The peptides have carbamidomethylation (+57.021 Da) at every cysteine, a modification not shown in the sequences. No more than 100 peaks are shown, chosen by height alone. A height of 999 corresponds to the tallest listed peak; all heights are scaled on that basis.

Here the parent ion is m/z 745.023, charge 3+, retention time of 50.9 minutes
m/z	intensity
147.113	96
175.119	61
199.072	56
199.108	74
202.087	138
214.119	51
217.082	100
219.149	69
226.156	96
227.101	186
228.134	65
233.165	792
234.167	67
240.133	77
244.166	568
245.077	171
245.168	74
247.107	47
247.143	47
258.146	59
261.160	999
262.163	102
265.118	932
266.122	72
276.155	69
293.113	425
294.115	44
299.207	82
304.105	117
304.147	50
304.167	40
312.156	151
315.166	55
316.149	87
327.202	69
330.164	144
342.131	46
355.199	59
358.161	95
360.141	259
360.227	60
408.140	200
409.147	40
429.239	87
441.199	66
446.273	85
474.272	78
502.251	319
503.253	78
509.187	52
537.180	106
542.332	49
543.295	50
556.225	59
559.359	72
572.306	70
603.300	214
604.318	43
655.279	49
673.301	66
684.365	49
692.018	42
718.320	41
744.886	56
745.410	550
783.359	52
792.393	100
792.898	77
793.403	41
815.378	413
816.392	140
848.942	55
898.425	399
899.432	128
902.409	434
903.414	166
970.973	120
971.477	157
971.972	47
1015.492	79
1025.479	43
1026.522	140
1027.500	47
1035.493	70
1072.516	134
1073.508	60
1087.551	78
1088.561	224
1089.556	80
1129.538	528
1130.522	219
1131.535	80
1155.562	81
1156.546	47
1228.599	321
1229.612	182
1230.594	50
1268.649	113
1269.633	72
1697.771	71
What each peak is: y1 147.113 | y2 244.166 | y5 572.306 | y8 898.425 | y9 1026.522 | y10 1155.562 | y11 1268.649 | y12^2 684.365 | y14^2 792.393 | y15^2 848.942 | y17^2 970.973 | y18^2 1035.493 | b2 293.113 | b3 408.140 | b4 537.180 | y2-H2O 226.156 | y3-H2O 355.199 | y7-H2O 783.359 | y8-NH3^2 441.199 | a2 265.118 | a4 509.187 | int(ELS-H2O) 312.156 | int(SEV) 316.149 | int(ELS) 330.164 | int(DEL) 358.161 | y2+i 245.168 | a2+i 266.122 | b2+i 294.115 | b3+i 409.147 | y14^2+i 792.898 | y14^2+2i 793.403 | y8+i 899.432 | y17^2+i 971.477 | y17^2+2i 971.972
Peptide: YEDELSEVLEKPNDQAEPK, 0.99
Mods: none
Molecular formula: C96H149N23O38
Calculated monoisotopic mass: 2232.0434 Da
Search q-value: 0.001
Measured neutral mass: 2232.047 Da
Order not fixed by the main ion series: S6-E7, P12-D14, Q15-E17

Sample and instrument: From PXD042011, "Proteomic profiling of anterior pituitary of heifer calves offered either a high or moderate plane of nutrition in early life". Organism of origin: Bos taurus. Sample details: material: anterior pituitary; time: 21 weeks of age. Digestion protease: trypsin. Instrument = Q Exactive HF; fragmentation = HCD.